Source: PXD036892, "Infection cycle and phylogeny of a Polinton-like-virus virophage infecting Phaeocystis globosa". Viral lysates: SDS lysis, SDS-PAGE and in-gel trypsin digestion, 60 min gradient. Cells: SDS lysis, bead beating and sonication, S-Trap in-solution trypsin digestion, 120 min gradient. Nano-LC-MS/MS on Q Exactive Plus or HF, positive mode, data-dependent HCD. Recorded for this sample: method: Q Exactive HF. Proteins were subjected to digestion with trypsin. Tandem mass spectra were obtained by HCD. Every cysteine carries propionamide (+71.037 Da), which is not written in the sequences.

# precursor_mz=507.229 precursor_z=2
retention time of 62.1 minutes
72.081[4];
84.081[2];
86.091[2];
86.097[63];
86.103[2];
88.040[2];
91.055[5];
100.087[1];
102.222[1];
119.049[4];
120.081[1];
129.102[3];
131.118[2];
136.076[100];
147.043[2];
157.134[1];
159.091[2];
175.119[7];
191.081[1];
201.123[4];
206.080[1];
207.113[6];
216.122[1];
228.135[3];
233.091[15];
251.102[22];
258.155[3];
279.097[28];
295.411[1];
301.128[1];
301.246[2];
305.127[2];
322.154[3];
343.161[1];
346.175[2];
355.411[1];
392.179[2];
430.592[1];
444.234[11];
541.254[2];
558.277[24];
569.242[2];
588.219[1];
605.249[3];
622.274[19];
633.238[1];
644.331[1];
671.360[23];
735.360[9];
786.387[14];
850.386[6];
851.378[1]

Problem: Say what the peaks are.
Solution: 86.097 Imm-L/I, 88.040 Imm-D, 136.076 Imm-Y, 159.091 Imm-W, 175.119 y1, 228.135 internal IN, 251.102 a2, 258.155 y2-CH4SO, 279.097 b2, 301.128 internal NW, 305.127 y2-NH3, 322.154 y2, 343.161 internal DIN, 392.179 b3, 444.234 y3-CH4SO, 558.277 y4-CH4SO, 605.249 y4-NH3, 622.274 y4, 671.360 y5-CH4SO, 735.360 y5, 786.387 y6-CH4SO, 850.386 y6

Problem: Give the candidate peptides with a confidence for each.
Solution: YDINWM(+15.99)R, confident, 99%

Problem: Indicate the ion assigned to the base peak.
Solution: Peak at m/z 136.076, assigned Imm-Y: the immonium ion of tyrosine.

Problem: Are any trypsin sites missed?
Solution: None were missed.

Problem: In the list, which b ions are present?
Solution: b2 and b3.